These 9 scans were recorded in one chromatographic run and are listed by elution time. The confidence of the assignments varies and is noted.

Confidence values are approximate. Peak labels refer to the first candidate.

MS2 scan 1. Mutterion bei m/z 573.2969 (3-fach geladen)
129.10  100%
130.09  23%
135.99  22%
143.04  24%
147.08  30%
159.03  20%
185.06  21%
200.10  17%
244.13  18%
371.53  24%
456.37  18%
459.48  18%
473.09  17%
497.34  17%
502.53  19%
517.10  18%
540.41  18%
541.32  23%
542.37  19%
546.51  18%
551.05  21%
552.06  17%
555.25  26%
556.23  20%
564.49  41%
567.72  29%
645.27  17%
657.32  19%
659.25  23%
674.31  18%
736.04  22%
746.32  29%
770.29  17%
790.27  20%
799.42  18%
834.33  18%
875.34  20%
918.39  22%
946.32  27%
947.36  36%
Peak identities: no assignments
Peptide: no confident match

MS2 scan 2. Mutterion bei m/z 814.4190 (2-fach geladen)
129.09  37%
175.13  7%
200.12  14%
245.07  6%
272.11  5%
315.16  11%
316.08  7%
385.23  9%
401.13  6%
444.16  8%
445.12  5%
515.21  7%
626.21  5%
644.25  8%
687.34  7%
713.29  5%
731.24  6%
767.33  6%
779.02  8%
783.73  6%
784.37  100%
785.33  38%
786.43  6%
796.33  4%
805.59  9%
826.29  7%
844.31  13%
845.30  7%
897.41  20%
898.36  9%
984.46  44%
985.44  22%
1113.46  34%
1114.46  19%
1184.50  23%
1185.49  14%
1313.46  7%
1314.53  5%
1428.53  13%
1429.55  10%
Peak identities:
mz,ion
175.13,y1
385.23,y3
687.34,y6
784.37,y7
897.41,y8
984.46,y9
1113.46,y10
1184.50,y11
1313.46,y12
1428.53,y13
779.02,y14^2+
200.12,b2
315.16,b3
444.16,b4
515.21,b5
644.25,b6
731.24,b7
844.31,b8
767.33,y7-17
626.21,b6-18
713.29,b7-18
826.29,b8-18
805.59,precursor-18^2+
785.33,y7 13C
845.30,b8 13C
898.36,y8 13C
985.44,y9 13C
1114.46,y10 13C
1185.49,y11 13C
1314.53,y12 13C
1429.55,y13 13C
Peptide: AKDEAESLPSTNPIR - 99%
Monoisotopic mass: 1626.8213 Da
Explained intensity: 86%
Taxon: Exaiptasia diaphana

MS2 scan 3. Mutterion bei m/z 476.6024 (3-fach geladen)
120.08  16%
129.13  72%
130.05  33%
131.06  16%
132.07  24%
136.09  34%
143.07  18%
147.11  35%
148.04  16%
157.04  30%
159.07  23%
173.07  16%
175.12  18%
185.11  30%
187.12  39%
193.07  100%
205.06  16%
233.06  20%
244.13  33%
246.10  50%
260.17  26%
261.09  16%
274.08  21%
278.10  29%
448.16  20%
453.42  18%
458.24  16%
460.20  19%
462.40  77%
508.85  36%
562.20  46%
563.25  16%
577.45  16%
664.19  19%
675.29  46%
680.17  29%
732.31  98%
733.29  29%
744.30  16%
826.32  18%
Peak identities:
mz,ion
147.11,y1
460.20,y8^2+
508.85,y9^2+
185.11,b2
462.40,b9^2+
129.13,y1-18
157.04,a2
120.08,Imm-F
Peptide: AIVKPPETSPFNK - 90%
Monoisotopic mass: 1426.7820 Da
Explained intensity: 25%
Taxon: Exaiptasia diaphana

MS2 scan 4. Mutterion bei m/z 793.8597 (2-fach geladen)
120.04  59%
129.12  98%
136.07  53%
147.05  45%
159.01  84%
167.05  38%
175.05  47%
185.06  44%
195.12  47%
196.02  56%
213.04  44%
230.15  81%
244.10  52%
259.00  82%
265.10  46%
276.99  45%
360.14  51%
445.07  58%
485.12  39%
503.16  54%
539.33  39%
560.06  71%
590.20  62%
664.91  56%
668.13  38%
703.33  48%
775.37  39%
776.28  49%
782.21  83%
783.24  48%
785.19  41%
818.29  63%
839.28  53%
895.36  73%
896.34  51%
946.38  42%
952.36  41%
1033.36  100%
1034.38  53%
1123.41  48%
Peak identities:
mz,ion
175.05,y1
360.14,y3
590.20,y5
703.33,y6
818.29,y7
946.38,y8
1033.36,y9
265.10,a2
120.04,Imm-F
136.07,Imm-Y
1034.38,y9 13C
Peptide: EYGGFSQDITEGQR - 98%
Monoisotopic mass: 1585.7009 Da
Explained intensity: 28%

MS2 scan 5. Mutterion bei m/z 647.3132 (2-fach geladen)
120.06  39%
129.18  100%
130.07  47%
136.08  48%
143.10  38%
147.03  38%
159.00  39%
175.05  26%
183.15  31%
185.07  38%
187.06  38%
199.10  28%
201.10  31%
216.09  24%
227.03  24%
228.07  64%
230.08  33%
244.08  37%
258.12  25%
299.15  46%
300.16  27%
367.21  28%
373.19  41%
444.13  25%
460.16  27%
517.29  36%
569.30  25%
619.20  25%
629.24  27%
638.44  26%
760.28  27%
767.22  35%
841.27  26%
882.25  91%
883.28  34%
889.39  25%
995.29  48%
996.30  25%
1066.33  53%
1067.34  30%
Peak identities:
mz,ion
147.03,y1
373.19,y3
460.16,y4
767.22,y6
882.25,y7
995.29,y8
1066.33,y9
228.07,b2
299.15,b3
258.12,y2-18
638.44,precursor-18^2+
120.06,Imm-F
883.28,y7 13C
996.30,y8 13C
1067.34,y9 13C
Peptide: LNALDC(cam)FSPEK - 99%
Monoisotopic mass: 1292.6071 Da
Explained intensity: 42%
Taxon: Exaiptasia diaphana

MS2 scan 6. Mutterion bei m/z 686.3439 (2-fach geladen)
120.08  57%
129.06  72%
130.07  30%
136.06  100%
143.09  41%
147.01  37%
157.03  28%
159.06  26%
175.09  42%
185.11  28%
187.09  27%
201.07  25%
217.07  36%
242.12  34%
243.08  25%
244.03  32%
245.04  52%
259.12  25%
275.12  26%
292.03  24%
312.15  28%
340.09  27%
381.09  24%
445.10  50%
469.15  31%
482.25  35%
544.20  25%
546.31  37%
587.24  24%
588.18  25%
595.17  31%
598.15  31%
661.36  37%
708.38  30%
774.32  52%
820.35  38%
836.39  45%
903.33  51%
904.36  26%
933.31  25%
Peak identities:
mz,ion
147.01,y1
381.09,y3
482.25,y4
595.17,y5
708.38,y6
836.39,y7
245.04,b2
129.06,y1-18
201.07,y2-17
217.07,a2
136.06,Imm-Y
Peptide: DEYQQILTYAK - 98%
Monoisotopic mass: 1370.6718 Da
Explained intensity: 34%
Taxon: Exaiptasia diaphana

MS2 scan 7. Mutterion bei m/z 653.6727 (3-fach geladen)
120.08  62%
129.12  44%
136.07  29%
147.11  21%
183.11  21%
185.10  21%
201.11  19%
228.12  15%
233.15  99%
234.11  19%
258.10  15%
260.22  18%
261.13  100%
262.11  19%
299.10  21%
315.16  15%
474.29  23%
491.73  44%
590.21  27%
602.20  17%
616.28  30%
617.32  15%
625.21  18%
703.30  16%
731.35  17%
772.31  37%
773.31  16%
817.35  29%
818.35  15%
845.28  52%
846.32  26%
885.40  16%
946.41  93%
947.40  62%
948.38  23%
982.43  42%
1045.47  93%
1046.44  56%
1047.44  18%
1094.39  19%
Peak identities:
mz,ion
147.11,y1
590.21,y5
703.30,y6
817.35,y7
129.12,y1-18
258.10,y2-18
625.21,b6-17
818.35,y7 13C
Peptide: QGNIQTIC(cam)NLNINLSEK - 90%
Monoisotopic mass: 1957.9891 Da
Explained intensity: 14%

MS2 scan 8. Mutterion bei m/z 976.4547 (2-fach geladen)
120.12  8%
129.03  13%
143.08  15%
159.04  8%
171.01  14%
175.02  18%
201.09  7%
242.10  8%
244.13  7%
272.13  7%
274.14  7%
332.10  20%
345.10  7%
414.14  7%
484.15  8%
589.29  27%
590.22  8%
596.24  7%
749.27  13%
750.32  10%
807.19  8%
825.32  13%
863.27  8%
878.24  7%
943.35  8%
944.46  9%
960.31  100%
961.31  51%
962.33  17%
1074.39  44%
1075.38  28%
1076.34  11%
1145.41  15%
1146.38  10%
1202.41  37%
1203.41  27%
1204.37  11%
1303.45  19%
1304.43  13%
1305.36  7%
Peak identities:
mz,ion
175.02,y1
274.14,y2
345.10,y3
589.29,y5
749.27,y6
863.27,y7
960.31,y8
1074.39,y9
1145.41,y10
1202.41,y11
1303.45,y12
171.01,b2
272.13,b3
807.19,b8
878.24,b9
943.35,y8-17
484.15,b5-18
143.08,a2
244.13,a3
120.12,Imm-F
590.22,y5 13C
961.31,y8 13C
1075.38,y9 13C
1146.38,y10 13C
1304.43,y12 13C
Peptide: AVTDDFTGANPNC(cam)PFAVR - 99%
Monoisotopic mass: 1950.8894 Da
Explained intensity: 74%
Taxon: Exaiptasia diaphana

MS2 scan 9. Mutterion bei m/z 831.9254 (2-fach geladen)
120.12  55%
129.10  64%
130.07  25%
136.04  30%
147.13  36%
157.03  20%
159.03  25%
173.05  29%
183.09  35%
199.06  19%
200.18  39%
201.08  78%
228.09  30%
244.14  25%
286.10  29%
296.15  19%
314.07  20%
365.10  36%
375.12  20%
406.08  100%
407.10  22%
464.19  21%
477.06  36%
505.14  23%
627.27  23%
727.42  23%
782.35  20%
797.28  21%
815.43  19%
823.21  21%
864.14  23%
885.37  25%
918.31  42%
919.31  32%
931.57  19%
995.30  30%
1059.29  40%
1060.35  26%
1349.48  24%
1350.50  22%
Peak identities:
mz,ion
147.13,y1
365.10,y3
464.19,y4
627.27,y5
918.31,y7
1349.48,y12
201.08,b2
314.07,b3
129.10,y1-18
200.18,y2-18
183.09,b2-18
296.15,b3-18
727.42,b8-18
173.05,a2
286.10,a3
120.12,Imm-F
136.04,Imm-Y
919.31,y7 13C
1350.50,y12 13C
Peptide: EAISGSSIYQYVFAK - 99%
Monoisotopic mass: 1661.8301 Da
Explained intensity: 53%
Taxon: Exaiptasia diaphana

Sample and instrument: Species of origin: Exaiptasia diaphana. Sample details: material: host tissue fraction (symbionts removed). Proteins were proteolysed with trypsin. For these measurements the instrument was Orbitrap Fusion Lumos and fragmentation was done by HCD. Fragments were measured at unit resolution, so match them within 0.5 m/z.